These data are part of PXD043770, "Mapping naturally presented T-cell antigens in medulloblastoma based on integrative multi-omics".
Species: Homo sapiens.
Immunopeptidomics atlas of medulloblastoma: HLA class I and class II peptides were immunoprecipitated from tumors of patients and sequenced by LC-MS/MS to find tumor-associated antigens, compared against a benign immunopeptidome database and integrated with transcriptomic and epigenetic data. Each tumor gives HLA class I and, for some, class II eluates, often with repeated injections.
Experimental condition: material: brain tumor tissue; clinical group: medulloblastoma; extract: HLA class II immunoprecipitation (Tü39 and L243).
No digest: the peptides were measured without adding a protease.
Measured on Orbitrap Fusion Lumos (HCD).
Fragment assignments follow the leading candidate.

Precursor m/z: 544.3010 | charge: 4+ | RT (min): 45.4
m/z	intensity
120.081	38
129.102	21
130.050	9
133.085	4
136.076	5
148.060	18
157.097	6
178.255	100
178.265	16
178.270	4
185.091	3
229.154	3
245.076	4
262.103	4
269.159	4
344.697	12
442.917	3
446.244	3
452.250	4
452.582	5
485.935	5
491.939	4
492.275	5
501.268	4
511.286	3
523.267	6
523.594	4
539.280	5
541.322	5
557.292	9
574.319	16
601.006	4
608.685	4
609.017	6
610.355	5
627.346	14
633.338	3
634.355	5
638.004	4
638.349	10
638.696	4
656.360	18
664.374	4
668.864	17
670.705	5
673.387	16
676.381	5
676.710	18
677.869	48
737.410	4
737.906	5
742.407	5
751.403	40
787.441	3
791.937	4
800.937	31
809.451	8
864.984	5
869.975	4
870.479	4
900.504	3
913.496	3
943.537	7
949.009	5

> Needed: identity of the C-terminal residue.
E = glutamate.

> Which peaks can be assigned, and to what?
148.060 y1 +E | 262.103 y2 +N | 574.319 y5 +KIA | 673.387 y6 +V | 185.091 b2 +SP | 541.322 b9++ | 627.346 b11++ +GD | 677.869 b12++ +T | 452.250 b12+++ | 751.403 b13++ +F | 501.268 b13+++ | 800.937 b14++ +V | 864.984 b15++ +K | 676.381 b18+++ +IAN | 130.050 y1-H2O | 245.076 y2-NH3 | 557.292 y5-NH3 | 656.360 y6-NH3 | 668.864 b12-H2O++ | 791.937 b14-H2O++ | 157.097 a2 | 120.081 F immonium | 452.582 b12+++ 13C

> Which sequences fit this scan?
SPEEKRKIIGDTFVKIANE (0.99)

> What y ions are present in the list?
y1, y2, y5 and y6.